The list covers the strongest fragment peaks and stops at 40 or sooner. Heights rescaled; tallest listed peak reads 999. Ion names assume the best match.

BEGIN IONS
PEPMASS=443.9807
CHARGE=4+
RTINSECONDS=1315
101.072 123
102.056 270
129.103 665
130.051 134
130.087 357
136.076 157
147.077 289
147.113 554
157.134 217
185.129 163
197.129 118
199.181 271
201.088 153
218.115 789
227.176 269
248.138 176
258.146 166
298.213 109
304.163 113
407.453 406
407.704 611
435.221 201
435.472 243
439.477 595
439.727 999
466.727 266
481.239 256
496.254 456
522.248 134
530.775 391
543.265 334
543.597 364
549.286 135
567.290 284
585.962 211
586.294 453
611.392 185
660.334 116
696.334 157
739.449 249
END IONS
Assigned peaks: prec-NH3++++ 439.73 | y1-H2O+ 129.10 | prec-H2O++++ 439.48 | y1+ 147.11 | b4-NH3+ 496.25 | y9-H2O++ 586.29 | y8++ 530.78 | y1-NH3+ 130.09 | b5-NH3+ 567.29 | imm. E 102.06 | y7++ 481.24 | b4-H2O++ 248.14 | b6-NH3+ 696.33 | internal-AE 201.09 | b9++ 549.29 | a1+ 101.07
First choice: QLRDAEVERDEERK
Confidence: 90%
Molecular formula: C71H121N25O28
Calculated mass: 1771.8813 Da
Mass error: +7.0 ppm
Intensity explained: 50%
Cleavages seen: 4 of 13
Protein match: Myosin-14 (MYH14, Q7Z406)
Neutral mass: 1771.894 Da

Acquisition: Species sampled: Homo sapiens. Proteins were digested with trypsin. Fragmentation was carried out by HCD.